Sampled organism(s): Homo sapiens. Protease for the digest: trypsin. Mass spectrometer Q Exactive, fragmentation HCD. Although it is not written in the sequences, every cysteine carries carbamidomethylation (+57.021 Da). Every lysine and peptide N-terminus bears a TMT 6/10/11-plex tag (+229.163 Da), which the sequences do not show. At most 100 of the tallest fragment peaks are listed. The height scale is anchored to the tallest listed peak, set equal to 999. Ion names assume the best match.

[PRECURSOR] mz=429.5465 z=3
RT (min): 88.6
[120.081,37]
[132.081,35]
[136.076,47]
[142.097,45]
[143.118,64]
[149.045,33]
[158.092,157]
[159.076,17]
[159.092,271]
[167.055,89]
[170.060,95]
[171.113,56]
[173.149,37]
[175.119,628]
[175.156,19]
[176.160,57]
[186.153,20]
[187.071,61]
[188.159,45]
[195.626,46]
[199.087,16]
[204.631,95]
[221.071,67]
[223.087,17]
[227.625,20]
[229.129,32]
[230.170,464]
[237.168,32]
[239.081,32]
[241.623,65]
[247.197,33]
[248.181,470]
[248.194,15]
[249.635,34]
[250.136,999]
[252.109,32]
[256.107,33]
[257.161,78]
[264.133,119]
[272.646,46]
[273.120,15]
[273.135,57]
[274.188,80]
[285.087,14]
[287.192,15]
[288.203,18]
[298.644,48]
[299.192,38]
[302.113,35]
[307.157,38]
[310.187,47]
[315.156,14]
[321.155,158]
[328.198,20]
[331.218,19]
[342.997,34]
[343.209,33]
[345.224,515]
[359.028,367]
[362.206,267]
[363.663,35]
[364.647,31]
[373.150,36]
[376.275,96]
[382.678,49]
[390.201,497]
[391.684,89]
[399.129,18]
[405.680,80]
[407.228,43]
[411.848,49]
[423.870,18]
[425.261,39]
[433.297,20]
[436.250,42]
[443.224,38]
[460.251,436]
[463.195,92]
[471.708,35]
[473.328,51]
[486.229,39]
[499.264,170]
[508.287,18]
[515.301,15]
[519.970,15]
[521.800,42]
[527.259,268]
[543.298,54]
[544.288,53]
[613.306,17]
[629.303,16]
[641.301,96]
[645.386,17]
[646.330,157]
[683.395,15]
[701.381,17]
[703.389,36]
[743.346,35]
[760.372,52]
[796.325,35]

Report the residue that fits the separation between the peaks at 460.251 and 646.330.
Here the gap is 186.079, a match for tryptophan (W) with its residue mass of 186.079.

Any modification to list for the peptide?
The answer is no.

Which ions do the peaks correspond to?
143.118 (internal AV-CO), 158.092 (y1-NH3), 159.076 (internal DA-CO), 159.092 (imm(W)), 171.113 (internal AV), 175.119 (y1), 187.071 (internal DA), 230.170 (cleaved tag), 252.109 (internal HN), 257.161 (y2-NH3), 264.133 (b2++), 274.188 (y2), 302.113 (internal WD), 315.156 (y5-NH3++), 321.155 (b3++), 328.198 (y3-NH3), 345.224 (y3), 362.206 (a1), 373.150 (internal WDA), 390.201 (b1), 405.680 (b4-NH3++), 423.870 (parent-NH3+++), 443.224 (y4-NH3), 460.251 (y4), 463.195 (b5-NH3++), 471.708 (b5++), 499.264 (a2), 527.259 (b2), 613.306 (a3), 629.303 (y5-NH3), 641.301 (b3), 646.330 (y5), 743.346 (y6-NH3), 760.372 (y6)

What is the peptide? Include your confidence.
1. CHNWDAVR | confident

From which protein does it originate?
Rapamycin-insensitive companion of mTOR (RICTOR, Q6R327), residues 987 to 994.

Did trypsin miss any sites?
There are none.

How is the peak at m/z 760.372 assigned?
Ion y6 is the peak at m/z 760.372: the last 6 residues (NWDAVR), charge 1+.

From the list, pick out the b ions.
b1, b2, b3 and b5.